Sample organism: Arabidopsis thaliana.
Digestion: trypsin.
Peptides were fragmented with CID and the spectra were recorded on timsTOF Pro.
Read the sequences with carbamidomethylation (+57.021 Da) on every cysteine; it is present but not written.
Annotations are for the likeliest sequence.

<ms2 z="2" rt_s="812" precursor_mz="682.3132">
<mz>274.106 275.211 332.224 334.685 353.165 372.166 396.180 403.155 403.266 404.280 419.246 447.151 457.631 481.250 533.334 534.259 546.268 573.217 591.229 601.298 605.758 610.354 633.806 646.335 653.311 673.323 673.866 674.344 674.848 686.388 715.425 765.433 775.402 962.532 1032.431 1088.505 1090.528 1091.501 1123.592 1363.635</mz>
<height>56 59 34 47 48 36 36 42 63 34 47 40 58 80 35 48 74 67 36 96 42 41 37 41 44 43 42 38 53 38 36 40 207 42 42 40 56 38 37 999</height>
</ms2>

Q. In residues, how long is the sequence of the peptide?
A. It contains 12 residues.

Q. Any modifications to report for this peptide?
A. No, none.

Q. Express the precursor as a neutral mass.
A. Subtract 1.00728 from the m/z and multiply the result by 2: 1362.612 Da.

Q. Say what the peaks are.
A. y2+ (275.211); y4+ (403.266); y7+ (775.402); y8++ (481.250); y9+ (1090.528); b3+ (274.106); parent+ (1363.635)

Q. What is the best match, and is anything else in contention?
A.
1. SGEEWENEAGKK (99%)

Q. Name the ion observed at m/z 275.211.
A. m/z 275.211 is labelled y2+, which refers to the last 2 residues (KK), charge 1+.

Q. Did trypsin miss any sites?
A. 1, on the C-terminal side of K11.

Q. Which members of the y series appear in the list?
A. y2, y4, y7, y8 and y9.

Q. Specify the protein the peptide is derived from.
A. 18S pre-ribosomal assembly protein gar2-like protein (C24_LOCUS7296, A0A5S9WX87), residues 56 to 67 (not unique: other genes encoding it, 3).